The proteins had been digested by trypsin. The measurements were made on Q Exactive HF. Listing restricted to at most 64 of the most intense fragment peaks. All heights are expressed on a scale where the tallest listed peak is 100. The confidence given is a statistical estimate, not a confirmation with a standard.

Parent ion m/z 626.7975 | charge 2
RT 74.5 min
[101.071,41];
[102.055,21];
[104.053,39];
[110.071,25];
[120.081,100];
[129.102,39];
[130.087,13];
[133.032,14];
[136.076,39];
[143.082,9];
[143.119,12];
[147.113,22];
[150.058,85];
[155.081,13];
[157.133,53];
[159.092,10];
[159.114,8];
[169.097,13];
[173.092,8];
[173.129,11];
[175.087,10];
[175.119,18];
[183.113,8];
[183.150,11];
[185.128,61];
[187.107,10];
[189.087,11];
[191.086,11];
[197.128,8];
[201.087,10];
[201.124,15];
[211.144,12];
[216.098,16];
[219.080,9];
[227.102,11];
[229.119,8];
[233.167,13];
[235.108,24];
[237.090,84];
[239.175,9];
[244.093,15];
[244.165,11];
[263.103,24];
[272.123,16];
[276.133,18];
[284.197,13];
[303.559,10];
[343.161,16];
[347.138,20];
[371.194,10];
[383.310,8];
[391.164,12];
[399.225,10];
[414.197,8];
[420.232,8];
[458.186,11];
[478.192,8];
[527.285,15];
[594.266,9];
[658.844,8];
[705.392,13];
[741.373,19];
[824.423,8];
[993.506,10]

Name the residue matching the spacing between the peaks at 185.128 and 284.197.
They sit 99.069 apart, and that matches valine (V) (residue mass 99.068).

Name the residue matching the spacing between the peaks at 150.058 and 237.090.
Here the gap is 87.032, a match for serine (S) with its residue mass of 87.032.

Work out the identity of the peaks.
y1 +M: 150.06
y2 +S: 237.09
b2 +AL: 185.13
b3 +V: 284.20
b4 +D: 399.23
b6 +AG: 527.29
b8 +VD: 741.37
y2-H2O: 219.08
y3-H2O: 347.14
a2: 157.13
internal-QS: 216.10
internal-DF-CO: 235.11
internal-DAG: 244.09
internal-DF: 263.10
internal-GVD: 272.12
internal-FQ: 276.13
internal-VDAG: 343.16
internal-DFQ: 391.16
internal-DFQS: 478.19
immonium Q: 101.07
immonium M: 104.05
immonium F: 120.08

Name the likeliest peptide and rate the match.
  ALVDAGVDFQSM - 0.99

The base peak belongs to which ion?
The peak at m/z 120.081 belongs to immonium F, i.e. the immonium ion of phenylalanine.

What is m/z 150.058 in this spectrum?
That's y1 at m/z 150.058, in other words the last residue (M), charge 1+.